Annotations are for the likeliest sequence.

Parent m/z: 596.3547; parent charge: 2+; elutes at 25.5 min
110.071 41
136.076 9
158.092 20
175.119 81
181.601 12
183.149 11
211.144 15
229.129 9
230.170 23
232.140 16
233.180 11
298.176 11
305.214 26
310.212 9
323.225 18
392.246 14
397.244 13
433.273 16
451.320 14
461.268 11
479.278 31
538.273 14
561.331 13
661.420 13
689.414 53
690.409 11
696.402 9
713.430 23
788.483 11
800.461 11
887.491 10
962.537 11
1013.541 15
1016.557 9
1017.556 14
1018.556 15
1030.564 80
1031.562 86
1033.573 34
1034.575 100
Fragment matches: 175.119 = y1 | 713.430 = y7 | 800.461 = y8 | 392.246 = b1 | 479.278 = b2 | 689.414 = b4 | 788.483 = b5 | 158.092 = y1-NH3 | 229.129 = y2-NH3 | 696.402 = y7-NH3 | 461.268 = b2-H2O | 661.420 = a4 | 298.176 = int(SPL) | 310.212 = int(PLV) | 397.244 = int(SPLV) | 305.214 = cleaved tag
Best match: (+304.21)-SSPLVSAAR
Estimated confidence: confident, 99%
Also possible: -
Modified residues: a TMTpro tag on the N-terminus | Elemental formula: C45[13C]7H91N13[15N]2O16 | Precursor error: +0.4 ppm | Explained intensity: 36% | Cleavages seen: 5 of 8 | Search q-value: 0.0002 | Protein's organism: Mus musculus

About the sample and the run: The material is from Mus musculus. For digestion, trypsin was used. Acquisition details: instrument Orbitrap Eclipse, fragmentation HCD.